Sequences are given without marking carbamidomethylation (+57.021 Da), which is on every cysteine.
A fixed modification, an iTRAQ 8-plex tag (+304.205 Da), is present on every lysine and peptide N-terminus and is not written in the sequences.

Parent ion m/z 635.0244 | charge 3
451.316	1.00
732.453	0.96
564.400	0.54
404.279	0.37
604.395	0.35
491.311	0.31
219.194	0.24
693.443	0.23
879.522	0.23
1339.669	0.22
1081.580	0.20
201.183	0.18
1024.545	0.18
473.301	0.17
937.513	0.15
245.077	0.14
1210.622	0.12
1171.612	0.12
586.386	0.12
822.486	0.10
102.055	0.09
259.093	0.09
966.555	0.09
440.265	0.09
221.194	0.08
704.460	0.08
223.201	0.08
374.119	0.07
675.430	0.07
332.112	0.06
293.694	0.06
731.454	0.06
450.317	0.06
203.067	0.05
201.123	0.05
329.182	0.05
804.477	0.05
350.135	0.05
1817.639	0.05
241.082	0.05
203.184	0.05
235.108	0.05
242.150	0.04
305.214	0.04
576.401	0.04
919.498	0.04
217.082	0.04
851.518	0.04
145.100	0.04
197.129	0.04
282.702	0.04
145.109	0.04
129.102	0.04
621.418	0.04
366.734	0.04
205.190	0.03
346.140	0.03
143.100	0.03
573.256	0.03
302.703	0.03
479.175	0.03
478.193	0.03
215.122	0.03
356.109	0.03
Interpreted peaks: y1 at 451.316; y2 at 564.400; y2^2 at 282.702; y3 at 693.443; y4 at 822.486; y5 at 937.513; y6 at 1024.545; y7 at 1171.612; b1 at 404.279; b2 at 491.311; b3 at 604.395; b4 at 732.453; b5 at 879.522; b6 at 966.555; b7 at 1081.580; b8 at 1210.622; b9 at 1339.669; y3-H2O at 675.430; y4-H2O at 804.477; y5-H2O at 919.498; b2-H2O at 473.301; b3-H2O at 586.386; a3 at 576.401; a4 at 704.460; a5 at 851.518; internal-SL at 201.123; internal-SD at 203.067; internal-DE-CO at 217.082; internal-FS at 235.108; internal-EE-H2O at 241.082; internal-LQ at 242.150; internal-DE at 245.077; internal-EE at 259.093; internal-SLQ at 329.182; internal-SDE at 332.112; internal-FSD at 350.135; internal-DEE-H2O at 356.109; internal-DEE at 374.119; internal-QFSD at 478.193; internal-FSDE at 479.175; imm. E at 102.055; whole tag at 305.214
Peptide: VSLQFSDEEIK [0.99]
Modifications: only the fixed ones
Elemental formula: C71[13C]14H139N19[15N]2O27
Precursor error: -2.4 ppm
Order taken from the database: none

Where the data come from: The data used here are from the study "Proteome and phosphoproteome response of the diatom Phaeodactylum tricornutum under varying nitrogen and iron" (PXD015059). Sample: Phaeodactylum tricornutum. Sample details: material: cells; fraction: fraction 4. Acquisition was done on LTQ Orbitrap Velos.